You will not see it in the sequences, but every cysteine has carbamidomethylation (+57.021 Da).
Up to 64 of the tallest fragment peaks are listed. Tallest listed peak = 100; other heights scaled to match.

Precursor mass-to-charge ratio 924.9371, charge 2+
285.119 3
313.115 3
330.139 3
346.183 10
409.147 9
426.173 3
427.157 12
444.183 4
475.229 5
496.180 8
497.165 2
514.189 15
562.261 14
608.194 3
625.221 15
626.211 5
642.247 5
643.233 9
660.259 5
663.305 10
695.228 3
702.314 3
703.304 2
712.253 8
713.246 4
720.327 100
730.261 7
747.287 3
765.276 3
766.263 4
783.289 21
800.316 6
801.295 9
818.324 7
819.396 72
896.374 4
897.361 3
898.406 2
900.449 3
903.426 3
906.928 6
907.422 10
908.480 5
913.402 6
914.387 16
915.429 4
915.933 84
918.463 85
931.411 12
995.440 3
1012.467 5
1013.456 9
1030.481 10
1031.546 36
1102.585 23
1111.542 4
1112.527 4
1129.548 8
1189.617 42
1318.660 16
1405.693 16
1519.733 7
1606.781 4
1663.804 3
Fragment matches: 346.183 (y3 +GNR) | 475.229 (y4 +E) | 562.261 (y5 +S) | 663.305 (y6 +T) | 720.327 (y7 +G) | 819.396 (y8 +V) | 918.463 (y9 +V) | 1031.546 (y10 +I) | 1102.585 (y11 +A) | 1189.617 (y12 +S) | 1318.660 (y13 +E) | 1405.693 (y14 +S) | 1519.733 (y15 +N) | 330.139 (b4) | 444.183 (b5 +N) | 660.259 (b7 +SE) | 747.287 (b8 +S) | 818.324 (b9 +A) | 931.411 (b10 +I) | 1030.481 (b11 +V) | 1129.548 (b12 +V) | 702.314 (y7-H2O) | 703.304 (y7-NH3) | 900.449 (y9-H2O) | 313.115 (b4-NH3) | 426.173 (b5-H2O) | 427.157 (b5-NH3) | 514.189 (b6-NH3) | 642.247 (b7-H2O) | 643.233 (b7-NH3) | 730.261 (b8-NH3) | 800.316 (b9-H2O) | 801.295 (b9-NH3) | 913.402 (b10-H2O) | 914.387 (b10-NH3) | 1012.467 (b11-H2O) | 1013.456 (b11-NH3) | 1111.542 (b12-H2O) | 1112.527 (b12-NH3) | 915.933 (parent-H2O^2)
Match: QGGSNSESAIVVGTSEGNR (very strong)
Modified residues: none
Formula: C72H121N25O32
Error: -0.7 ppm
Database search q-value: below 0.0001
Protein: LysM domain protein (MXAN_0563, Q1DEU1)
Taxon: Myxococcus xanthus
Residues the ladder does not order: Q1-S4, G17-R19

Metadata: Sampled organism(s): Myxococcus xanthus DK 1622. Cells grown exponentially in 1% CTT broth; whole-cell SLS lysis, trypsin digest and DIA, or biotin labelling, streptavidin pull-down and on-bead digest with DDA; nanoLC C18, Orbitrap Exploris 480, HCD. Conditions of this sample: strain: DK1622 background; material: cells. The digesting enzyme was trypsin. Instrument used: Orbitrap Exploris 480. Fragmentation used: HCD.